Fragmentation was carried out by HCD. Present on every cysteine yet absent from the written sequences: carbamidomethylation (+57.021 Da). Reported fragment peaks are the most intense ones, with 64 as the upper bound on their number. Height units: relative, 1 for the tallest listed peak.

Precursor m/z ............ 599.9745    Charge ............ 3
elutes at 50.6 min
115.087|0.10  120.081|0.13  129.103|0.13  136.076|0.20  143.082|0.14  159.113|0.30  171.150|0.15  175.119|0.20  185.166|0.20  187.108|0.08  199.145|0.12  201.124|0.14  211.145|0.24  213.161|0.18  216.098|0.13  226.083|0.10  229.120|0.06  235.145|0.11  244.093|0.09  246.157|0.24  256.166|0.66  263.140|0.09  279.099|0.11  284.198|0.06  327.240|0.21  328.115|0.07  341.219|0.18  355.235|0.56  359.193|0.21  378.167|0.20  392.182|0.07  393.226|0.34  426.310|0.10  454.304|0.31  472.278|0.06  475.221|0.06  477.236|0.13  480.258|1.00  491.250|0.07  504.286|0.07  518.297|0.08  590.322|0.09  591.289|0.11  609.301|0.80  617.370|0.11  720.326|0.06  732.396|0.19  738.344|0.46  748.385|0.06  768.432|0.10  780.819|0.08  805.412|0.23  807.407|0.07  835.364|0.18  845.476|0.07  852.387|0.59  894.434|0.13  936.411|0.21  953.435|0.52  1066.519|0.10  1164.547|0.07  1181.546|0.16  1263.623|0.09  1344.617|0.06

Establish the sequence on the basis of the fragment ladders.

Precursor (3+) at m/z 599.9745: neutral mass 1796.902 Da.

y series | from C-terminus | start H2O + H+ (19.018):
y1 175.119: +156.101 = R
y2 246.157: +71.038 = A
y3 393.226: +147.069 = F
y4 480.258: +87.032 = S
y5 609.301: +129.043 = E
y6 738.344: +129.043 = E
y7 852.387: +114.043 = N
y8 953.435: +101.048 = T
y9 1066.519: +113.084 = L/I
y10 1181.546: +115.027 = D
y11 1344.617: +163.071 = Y
Spacing between the final y ion and MH+: 453.29 = a gap (residues unknown)

b series, read from the N-terminus, starting from a proton (1.007):
b2 143.082: +142.075 = tentatively A + A
b3 256.166: +113.084 = L/I
b4 355.235: +99.069 = V
b5 454.304: +99.069 = V
b6 617.370: +163.066 = Y
b7 732.396: +115.026 = D
b8 845.476: +113.080 = L/I

What the steps support is [gap 142.075]LVVYDLTNEESFAR; they leave the rest open. Leu and Ile weigh the same, so both are written L.

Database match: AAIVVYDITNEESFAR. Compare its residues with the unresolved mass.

AA accounts for the 142.075 gap (calc. 142.074).
Total: 1796.894 Da calculated, 1796.902 Da from the precursor.

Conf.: 0.99
Fragment matches:
y1 +R	175.12
y2 +A	246.16
y3 +F	393.23
y4 +S	480.26
y5 +E	609.30
y6 +E	738.34
y7 +N	852.39
y8 +T	953.44
y9 +I	1066.52
y10 +D	1181.55
y11 +Y	1344.62
b2 +AA	143.08
b3 +I	256.17
b4 +V	355.24
b5 +V	454.30
b6 +Y	617.37
b7 +D	732.40
b8 +I	845.48
y5-H2O	591.29
y6-H2O	720.33
y7-NH3	835.36
y8-NH3	936.41
a2	115.09
a4	327.24
a5	426.31
internal VV-CO	171.15
internal IV-CO	185.17
internal VV	199.15
internal DI-CO	201.12
internal IV	213.16
internal TN	216.10
internal NE-H2O	226.08
internal DI	229.12
internal VY-CO	235.15
internal NE	244.09
internal VY	263.14
internal YD	279.10
internal AIV	284.20
internal VYD	378.17
internal YDI	392.18
internal VVYD	477.24
internal VYDI	491.25
imm F	120.08
imm Y	136.08